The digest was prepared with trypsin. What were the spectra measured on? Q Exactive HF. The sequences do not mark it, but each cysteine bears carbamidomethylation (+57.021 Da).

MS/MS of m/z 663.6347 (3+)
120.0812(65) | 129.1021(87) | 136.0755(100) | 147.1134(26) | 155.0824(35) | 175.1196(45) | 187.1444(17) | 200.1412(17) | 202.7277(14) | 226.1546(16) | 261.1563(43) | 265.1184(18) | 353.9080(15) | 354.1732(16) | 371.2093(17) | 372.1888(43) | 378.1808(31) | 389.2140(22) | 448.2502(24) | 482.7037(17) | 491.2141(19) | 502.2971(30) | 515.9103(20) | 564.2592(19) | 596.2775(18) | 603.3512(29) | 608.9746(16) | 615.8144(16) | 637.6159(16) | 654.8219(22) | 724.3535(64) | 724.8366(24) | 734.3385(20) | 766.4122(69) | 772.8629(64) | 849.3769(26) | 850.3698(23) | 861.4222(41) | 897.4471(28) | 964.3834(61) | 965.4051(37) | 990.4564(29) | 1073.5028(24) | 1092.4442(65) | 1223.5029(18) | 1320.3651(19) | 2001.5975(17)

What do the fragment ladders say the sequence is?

The precursor's neutral mass is 1987.882 Da, given m/z 663.6347 and charge 3+.

y series (read from the C-terminus; start 19.018, water plus a proton):
y1 147.1134: +128.0956 = K
y2 261.1563: +114.0429 = N
y3 389.2140: +128.0577 = Q
y4 502.2971: +113.0831 = L/I
y5 603.3512: +101.0541 = T
y6 766.4122: +163.0610 = Y
y7 897.4471: +131.0349 = M
Whole peptide (MH+) minus the last y ion: 1091.44 = an unassigned stretch

Starting from a proton (1.007), the b series reads from the N-terminus:
b(n) 734.3385: +733.3312 = an unassigned stretch
b(n) 964.3834: +230.0449 = maybe D + D
b(n) 1092.4442: +128.0608 = Q
b(n) 1223.5029: +131.0587 = M

From these steps alone: {733.3312}{230.0449}QMYTLQNK. L stands for leucine or isoleucine, which have the same mass.

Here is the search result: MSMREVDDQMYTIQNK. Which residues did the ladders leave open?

733.3312: MSMREV, 733.325 by calculation
230.0449: DD, 230.054 by calculation
Whole peptide: calculated 1987.880 Da, measured 1987.882.

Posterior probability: 99%
Assigned peaks:
imm. Y 136.08
y1-H2O 129.10
y6 766.41
b9 1092.44
b8 964.38
y3-NH3 372.19
y2 261.16
y4 502.30
y5 603.35
y7 897.45
y1 147.11
y3 389.21
b6 734.34
b10 1223.50
b8(2+) 482.70